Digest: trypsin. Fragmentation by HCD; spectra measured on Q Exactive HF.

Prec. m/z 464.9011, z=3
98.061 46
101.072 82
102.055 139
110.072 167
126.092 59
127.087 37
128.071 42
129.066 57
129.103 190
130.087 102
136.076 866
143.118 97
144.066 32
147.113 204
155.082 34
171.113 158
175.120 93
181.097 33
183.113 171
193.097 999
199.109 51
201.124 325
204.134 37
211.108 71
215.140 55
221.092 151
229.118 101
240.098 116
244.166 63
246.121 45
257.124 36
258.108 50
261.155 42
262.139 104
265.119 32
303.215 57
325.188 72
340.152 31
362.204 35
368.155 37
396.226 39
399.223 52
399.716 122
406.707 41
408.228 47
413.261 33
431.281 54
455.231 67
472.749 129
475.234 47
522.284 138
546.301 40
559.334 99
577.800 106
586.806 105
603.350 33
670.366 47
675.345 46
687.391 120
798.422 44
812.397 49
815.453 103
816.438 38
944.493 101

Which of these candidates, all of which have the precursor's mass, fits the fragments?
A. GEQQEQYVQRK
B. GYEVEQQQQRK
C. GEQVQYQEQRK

Select B (GYEVEQQQQRK).

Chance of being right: 0.99
Labelled peaks: 101.072 (immonium Q), 102.055 (immonium E), 129.103 (y1-H2O), 130.087 (y1-NH3), 136.076 (immonium Y), 147.113 (y1), 193.097 (a2), 201.124 (EV-CO internal), 211.108 (EV-H2O internal), 221.092 (b2), 229.118 (EV internal), 240.098 (EQ-H2O internal), 257.124 (QQ internal), 258.108 (EQ internal), 303.215 (y2), 399.716 (y6-NH3^2+), 408.228 (y6^2+), 413.261 (y3-H2O), 472.749 (y7^2+), 522.284 (y8^2+), 559.334 (y4), 577.800 (y9-H2O^2+), 586.806 (y9^2+), 670.366 (y5-NH3), 687.391 (y5), 798.422 (y6-NH3), 815.453 (y6), 944.493 (y7)